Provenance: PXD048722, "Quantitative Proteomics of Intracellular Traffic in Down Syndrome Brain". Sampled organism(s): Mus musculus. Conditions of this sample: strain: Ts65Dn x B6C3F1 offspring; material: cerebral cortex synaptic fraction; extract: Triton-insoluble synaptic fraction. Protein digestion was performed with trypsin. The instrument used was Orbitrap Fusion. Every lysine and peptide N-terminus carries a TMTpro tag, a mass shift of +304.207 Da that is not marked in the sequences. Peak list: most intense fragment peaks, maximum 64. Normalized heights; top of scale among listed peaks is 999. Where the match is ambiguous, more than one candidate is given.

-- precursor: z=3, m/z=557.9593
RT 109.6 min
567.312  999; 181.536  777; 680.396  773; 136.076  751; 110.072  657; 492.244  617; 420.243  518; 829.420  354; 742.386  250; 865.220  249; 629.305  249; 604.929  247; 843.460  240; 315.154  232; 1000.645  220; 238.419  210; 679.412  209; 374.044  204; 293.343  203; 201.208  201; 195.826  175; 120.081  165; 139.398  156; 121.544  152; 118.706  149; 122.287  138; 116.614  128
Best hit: DFIYSLHSTER
Assignment confidence: high
Formula: C69[13C]7H115N17[15N]2O23 | Explained intensity: 63% | Bond coverage: 7 of 10 | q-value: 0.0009 | Taxon: Mus musculus | Observed mass: 1670.856 Da
Fragment assignments: 110.072 [Imm-H] | 120.081 [Imm-F] | 136.076 [Imm-Y] | 315.154 [y5(2+)] | 420.243 [b1] | 492.244 [y4] | 567.312 [b2] | 629.305 [y5] | 680.396 [b3] | 742.386 [y6] | 829.420 [y7] | 843.460 [b4]